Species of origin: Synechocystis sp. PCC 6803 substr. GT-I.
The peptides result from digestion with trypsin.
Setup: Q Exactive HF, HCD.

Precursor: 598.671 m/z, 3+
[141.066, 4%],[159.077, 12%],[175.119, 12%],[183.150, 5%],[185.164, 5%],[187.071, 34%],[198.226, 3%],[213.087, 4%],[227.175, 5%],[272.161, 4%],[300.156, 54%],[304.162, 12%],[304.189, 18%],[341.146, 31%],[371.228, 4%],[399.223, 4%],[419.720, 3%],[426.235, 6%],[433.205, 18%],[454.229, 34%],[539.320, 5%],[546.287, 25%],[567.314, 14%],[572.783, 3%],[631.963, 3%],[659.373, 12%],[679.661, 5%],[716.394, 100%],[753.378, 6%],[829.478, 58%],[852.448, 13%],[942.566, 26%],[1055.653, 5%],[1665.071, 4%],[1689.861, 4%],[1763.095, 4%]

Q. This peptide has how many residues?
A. It has 16 residues.

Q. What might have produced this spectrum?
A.
1) GELVPDQLILGLIEER [99%]

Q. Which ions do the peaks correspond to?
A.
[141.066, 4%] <n/a>,[159.077, 12%] <a2>,[175.119, 12%] <y1>,[183.150, 5%] <n/a>,[185.164, 5%] <n/a>,[187.071, 34%] <b2>,[198.226, 3%] <n/a>,[213.087, 4%] <internal PD>,[227.175, 5%] <internal LI>,[272.161, 4%] <a3>,[300.156, 54%] <b3>,[304.162, 12%] <y2>,[304.189, 18%] <n/a>,[341.146, 31%] <internal PDQ>,[371.228, 4%] <a4>,[399.223, 4%] <b4>,[419.720, 3%] <n/a>,[426.235, 6%] <n/a>,[433.205, 18%] <y3>,[454.229, 34%] <internal PDQL>,[539.320, 5%] <n/a>,[546.287, 25%] <y4>,[567.314, 14%] <internal PDQLI>,[572.783, 3%] <n/a>,[631.963, 3%] <n/a>,[659.373, 12%] <y5>,[679.661, 5%] <n/a>,[716.394, 100%] <y6>,[753.378, 6%] <n/a>,[829.478, 58%] <y7>,[852.448, 13%] <b8>,[942.566, 26%] <y8>,[1055.653, 5%] <y9>,[1665.071, 4%] <n/a>,[1689.861, 4%] <n/a>,[1763.095, 4%] <n/a>

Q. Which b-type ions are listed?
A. b2, b3, b4 and b8.